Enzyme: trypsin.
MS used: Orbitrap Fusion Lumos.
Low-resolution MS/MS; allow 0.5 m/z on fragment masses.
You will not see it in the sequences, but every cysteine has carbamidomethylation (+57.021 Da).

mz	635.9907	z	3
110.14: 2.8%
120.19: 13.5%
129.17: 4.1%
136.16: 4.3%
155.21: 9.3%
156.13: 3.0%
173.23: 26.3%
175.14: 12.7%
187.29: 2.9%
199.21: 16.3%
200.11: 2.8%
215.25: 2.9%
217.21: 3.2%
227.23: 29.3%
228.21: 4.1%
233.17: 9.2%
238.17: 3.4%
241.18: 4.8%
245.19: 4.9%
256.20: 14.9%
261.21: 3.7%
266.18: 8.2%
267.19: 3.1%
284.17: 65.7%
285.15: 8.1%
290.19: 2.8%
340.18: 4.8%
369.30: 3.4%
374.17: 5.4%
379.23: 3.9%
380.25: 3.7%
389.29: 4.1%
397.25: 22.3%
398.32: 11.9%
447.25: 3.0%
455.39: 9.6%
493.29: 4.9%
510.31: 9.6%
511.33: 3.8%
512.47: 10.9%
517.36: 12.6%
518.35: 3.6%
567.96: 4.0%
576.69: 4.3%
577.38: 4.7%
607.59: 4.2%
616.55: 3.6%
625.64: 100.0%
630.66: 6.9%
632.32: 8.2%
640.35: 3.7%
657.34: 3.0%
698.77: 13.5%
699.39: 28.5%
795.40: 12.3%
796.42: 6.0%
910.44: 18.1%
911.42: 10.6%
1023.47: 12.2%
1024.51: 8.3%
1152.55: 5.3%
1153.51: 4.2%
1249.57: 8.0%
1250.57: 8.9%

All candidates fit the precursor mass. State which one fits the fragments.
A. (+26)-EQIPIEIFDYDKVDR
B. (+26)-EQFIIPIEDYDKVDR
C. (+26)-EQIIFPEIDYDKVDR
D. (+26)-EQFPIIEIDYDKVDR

C
Count of matched b and y ions: 13 for A, 16 for B, 21 for C and 15 for D.

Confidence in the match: high
Labelled peaks: {"625.64": "y10^2", "284.17": "b2", "397.25": "b3", "910.44": "y7", "199.21": "b3^2", "120.19": "F immonium", "698.77": "y11^2", "175.14": "y1", "517.36": "y4", "795.40": "y6", "1023.47": "y8", "512.47": "y8^2", "911.42": "y7 iso1", "510.31": "b4", "1024.51": "y8 iso1", "632.32": "y5", "266.18": "b2-H2O", "1249.57": "y10", "796.42": "y6 iso1", "1152.55": "y9", "493.29": "b4-NH3", "136.16": "Y immonium", "1153.51": "y9 iso1", "389.29": "y3", "379.23": "b3-H2O", "511.33": "b4 iso1", "640.35": "b5-NH3", "518.35": "y4 iso1", "369.30": "a3", "657.34": "b5", "156.13": "b1", "290.19": "y2"}